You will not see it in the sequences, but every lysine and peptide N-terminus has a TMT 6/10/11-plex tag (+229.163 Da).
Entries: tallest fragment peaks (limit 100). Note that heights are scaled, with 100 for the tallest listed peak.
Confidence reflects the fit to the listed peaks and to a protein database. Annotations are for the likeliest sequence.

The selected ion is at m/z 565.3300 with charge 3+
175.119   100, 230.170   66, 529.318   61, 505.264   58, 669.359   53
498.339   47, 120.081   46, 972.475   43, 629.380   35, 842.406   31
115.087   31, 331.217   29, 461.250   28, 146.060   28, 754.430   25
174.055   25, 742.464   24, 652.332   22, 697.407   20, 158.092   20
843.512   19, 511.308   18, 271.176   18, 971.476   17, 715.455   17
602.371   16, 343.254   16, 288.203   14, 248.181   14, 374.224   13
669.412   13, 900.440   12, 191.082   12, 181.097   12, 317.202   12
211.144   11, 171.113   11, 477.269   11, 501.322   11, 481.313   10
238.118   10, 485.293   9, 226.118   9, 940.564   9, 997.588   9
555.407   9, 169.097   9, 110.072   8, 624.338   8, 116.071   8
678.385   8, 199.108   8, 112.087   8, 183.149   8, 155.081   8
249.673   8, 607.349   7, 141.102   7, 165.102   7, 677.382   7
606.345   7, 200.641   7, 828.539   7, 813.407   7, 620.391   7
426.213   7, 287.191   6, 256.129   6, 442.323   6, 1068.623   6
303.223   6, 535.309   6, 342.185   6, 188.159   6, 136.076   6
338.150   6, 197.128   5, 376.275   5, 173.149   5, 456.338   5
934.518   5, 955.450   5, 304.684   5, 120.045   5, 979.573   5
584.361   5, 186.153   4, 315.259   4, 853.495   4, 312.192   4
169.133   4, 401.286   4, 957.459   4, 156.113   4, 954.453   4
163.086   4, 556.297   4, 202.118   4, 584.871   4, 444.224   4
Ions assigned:
y1 +R	175.119
y2 +I	288.203
y3 +L	401.286
y4 +P	498.339
y4^2+	249.673
y5 +M	629.380
y6 +I	742.464
y7 +T	843.512
y8 +P	940.564
y9 +G	997.588
y10 +A	1068.623
b1 +T	331.217
b3 +PT	529.318
b5 +PA	697.407
b6 +G	754.430
y1-17	158.092
y2-17	271.176
y4-17	481.313
y9-18	979.573
b3-18	511.308
b8-18	934.518
a1	303.223
a3	501.322
a5	669.412
internal PAG	226.118
internal GPT-18	238.118
internal GPT	256.129
internal PTI	312.192
internal IMP	342.185
R-17 immonium	112.087
whole tag	230.170
Assignment: TPTPAGPTIMPLIR [secure]
Intensity explained: 43% | Cleavages seen: 12 of 13 | Neutral mass: 1692.968 Da

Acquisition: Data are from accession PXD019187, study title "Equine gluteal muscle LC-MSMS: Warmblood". Sample source (organism): Equus caballus. The sample: strain: Warmblood; material: gluteus medius muscle; mixed groups: myofibrillar myopathy and control horses in one TMT10 set; extract: RIPA buffer protein extract, tryptic peptides. The protease here was trypsin. MS/MS acquired on Q Exactive HF.